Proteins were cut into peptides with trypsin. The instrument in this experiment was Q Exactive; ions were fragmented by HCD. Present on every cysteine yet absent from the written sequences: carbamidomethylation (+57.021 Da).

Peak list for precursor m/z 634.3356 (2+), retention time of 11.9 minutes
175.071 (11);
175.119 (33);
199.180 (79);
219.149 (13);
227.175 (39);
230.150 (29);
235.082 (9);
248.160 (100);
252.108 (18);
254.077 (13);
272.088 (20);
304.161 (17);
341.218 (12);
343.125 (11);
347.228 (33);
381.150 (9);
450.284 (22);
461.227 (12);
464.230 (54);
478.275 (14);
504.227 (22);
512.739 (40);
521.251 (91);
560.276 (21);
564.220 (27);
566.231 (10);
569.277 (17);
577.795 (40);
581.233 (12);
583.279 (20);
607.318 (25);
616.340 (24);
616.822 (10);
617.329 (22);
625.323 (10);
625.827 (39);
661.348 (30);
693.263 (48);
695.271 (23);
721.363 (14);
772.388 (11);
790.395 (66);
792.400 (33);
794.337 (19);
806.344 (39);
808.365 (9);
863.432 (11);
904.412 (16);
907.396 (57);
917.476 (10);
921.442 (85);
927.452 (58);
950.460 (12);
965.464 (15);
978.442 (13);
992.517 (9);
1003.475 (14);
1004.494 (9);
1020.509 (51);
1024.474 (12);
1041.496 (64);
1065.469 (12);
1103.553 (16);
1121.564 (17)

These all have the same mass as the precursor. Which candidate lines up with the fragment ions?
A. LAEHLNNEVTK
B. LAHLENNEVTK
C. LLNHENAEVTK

LLNHENAEVTK, labeled C.

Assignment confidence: secure
Matched peaks:
199.180 → a2
227.175 → b2
230.150 → y2-H2O
248.160 → y2
252.108 → int. NH
304.161 → b5++
341.218 → b3
347.228 → y3
381.150 → int. NHE
450.284 → a4
461.227 → b8++
464.230 → y8++
478.275 → b4
512.739 → y9-NH3++
521.251 → y9++
569.277 → y10-NH3++
577.795 → y10++
607.318 → b5
625.827 → precursor-NH3++
661.348 → y6
721.363 → b6
772.388 → y7-H2O
790.395 → y7
792.400 → b7
904.412 → b8-NH3
921.442 → b8
927.452 → y8
992.517 → a9
1003.475 → b9-NH3
1020.509 → b9
1024.474 → y9-NH3
1041.496 → y9
1103.553 → b10-H2O
1121.564 → b10